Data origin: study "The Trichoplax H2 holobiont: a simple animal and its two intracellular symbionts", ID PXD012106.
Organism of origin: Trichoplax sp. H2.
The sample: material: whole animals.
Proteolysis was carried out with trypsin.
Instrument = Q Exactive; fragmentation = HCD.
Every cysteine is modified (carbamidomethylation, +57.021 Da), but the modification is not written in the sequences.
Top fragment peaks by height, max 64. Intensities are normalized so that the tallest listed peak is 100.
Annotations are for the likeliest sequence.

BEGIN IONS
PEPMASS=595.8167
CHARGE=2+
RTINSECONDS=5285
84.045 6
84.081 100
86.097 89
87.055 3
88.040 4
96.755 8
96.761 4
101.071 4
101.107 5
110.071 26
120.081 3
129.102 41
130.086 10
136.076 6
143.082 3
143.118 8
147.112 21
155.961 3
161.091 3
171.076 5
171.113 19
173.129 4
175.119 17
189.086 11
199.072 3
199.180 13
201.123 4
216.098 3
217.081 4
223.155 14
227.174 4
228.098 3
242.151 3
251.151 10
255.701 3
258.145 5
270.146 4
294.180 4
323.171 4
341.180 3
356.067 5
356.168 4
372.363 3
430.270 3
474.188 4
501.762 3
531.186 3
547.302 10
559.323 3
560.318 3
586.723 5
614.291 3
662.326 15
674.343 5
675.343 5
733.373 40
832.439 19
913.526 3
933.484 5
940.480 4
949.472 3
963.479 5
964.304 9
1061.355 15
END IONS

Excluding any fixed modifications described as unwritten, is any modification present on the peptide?
The answer is no.

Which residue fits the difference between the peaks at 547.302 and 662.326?
The peaks are 115.024 apart, matching aspartate (D) with residue mass 115.027.

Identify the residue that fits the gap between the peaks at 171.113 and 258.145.
The distance between the peaks is 87.032, which fits the residue mass of serine (S), 87.032.

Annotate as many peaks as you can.
imm(E-18) = 84.045, imm(K-17) = 84.081, imm(L/I) = 86.097, imm(D) = 88.040, imm(K) = 101.107, y1-18 = 129.102, y1-17 = 130.086, a2 = 143.118, y1 = 147.112, b2 = 171.113, b3 = 258.145, b4-18 = 341.180, y10-18^2 = 501.762, y5 = 547.302, y6 = 662.326, y7 = 733.373, y8 = 832.439, y9 = 933.484

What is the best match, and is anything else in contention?
LGSTVADSEAIK 99%